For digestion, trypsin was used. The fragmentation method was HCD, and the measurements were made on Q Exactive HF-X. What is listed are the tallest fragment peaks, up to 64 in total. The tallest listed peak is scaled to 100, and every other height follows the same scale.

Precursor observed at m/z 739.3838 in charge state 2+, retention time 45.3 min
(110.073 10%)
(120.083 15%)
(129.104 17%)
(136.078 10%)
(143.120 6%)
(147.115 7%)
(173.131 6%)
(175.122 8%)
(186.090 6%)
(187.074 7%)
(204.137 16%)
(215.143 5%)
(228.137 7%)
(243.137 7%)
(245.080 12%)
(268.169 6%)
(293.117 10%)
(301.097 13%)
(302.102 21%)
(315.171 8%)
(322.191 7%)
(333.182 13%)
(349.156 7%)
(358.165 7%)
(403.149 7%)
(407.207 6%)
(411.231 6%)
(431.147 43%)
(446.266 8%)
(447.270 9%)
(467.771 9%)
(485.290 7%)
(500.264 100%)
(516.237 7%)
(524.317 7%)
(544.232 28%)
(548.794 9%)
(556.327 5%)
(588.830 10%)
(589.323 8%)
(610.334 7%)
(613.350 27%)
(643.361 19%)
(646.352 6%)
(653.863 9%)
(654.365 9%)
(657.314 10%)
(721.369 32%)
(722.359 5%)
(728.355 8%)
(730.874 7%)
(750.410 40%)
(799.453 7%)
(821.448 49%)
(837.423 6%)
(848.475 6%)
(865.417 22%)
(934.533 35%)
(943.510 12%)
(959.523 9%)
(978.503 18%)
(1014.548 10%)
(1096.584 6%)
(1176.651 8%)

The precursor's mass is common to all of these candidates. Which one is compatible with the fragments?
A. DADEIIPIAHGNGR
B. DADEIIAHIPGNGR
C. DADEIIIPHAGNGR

DADEIIAHIPGNGR, candidate B. Count of matched b and y ions: 13 for A, 18 for B and 13 for C.

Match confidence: very high
Identified fragments: [(110.073, "immonium H"), (175.122, "y1"), (187.074, "b2"), (215.143, "internal-EI-CO"), (243.137, "internal-EI"), (245.080, "internal-DE"), (268.169, "internal-IPG"), (302.102, "b3"), (322.191, "internal-IAH"), (358.165, "internal-DEI"), (403.149, "a4"), (411.231, "y8(2+)"), (431.147, "b4"), (467.771, "y9(2+)"), (500.264, "y5"), (516.237, "a5"), (524.317, "y10(2+)"), (544.232, "b5"), (588.830, "y11(2+)"), (613.350, "y6"), (646.352, "y12(2+)"), (657.314, "b6"), (728.355, "b7"), (730.874, "parent-NH3(2+)"), (750.410, "y7"), (821.448, "y8"), (837.423, "a8"), (865.417, "b8"), (934.533, "y9"), (978.503, "b9")]